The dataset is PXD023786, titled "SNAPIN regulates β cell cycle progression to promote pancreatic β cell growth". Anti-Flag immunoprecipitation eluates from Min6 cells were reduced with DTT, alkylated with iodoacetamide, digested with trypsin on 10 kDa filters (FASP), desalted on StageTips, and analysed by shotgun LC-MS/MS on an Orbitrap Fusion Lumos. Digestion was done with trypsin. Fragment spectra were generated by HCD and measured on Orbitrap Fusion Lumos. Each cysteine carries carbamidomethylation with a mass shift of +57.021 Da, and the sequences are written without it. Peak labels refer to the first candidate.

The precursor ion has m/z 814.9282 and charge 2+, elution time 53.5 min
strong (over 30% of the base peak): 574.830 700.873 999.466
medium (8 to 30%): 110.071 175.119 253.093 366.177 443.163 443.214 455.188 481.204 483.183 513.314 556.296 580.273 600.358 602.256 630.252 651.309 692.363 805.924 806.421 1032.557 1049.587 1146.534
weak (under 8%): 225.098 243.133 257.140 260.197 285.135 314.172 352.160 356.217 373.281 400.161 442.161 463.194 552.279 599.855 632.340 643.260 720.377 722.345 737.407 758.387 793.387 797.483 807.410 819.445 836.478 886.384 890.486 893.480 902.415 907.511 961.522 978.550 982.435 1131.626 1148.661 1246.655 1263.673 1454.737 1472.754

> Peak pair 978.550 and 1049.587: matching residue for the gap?
The observed gap, 71.037, agrees with the residue mass of alanine (A), 71.037.

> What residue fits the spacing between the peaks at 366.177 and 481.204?
The difference is 115.027, which corresponds to aspartate (D), residue mass 115.027.

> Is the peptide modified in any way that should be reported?
None to report.

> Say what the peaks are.
y1 = 175.119, y6 = 737.407, y7 = 836.478, y8 = 907.511, y9 = 978.550, y10 = 1049.587, y11 = 1148.661, y11++ = 574.830, y12 = 1263.673, y12++ = 632.340, y13++ = 700.873, y14++ = 758.387, b3 = 366.177, b4 = 481.204, b5 = 580.273, b6 = 651.309, b7 = 722.345, b8 = 793.387, b14 = 1454.737, y6-NH3 = 720.377, y7-NH3 = 819.445, y8-NH3 = 890.486, y9-NH3 = 961.522, y10-NH3 = 1032.557, y11-NH3 = 1131.626, y12-NH3 = 1246.655, y13-NH3++ = 692.363, b4-H2O = 463.194, a5 = 552.279, parent-H2O++ = 805.924, parent-NH3++ = 806.421, internal DH-CO = 225.098, internal DH = 253.093, internal HDV = 352.160, H immonium = 110.071

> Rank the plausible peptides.
#1 LDHDVAAAVSGVYRR (prob. 0.99)
Probable second peptide in the scan: TEDHFPGCGDRPQL, 2+, precursor 814.86. Ions: b4 = 483.183, y4 = 513.314, b5 = 630.252, y8 = 902.415, y9 = 999.466, y10 = 1146.534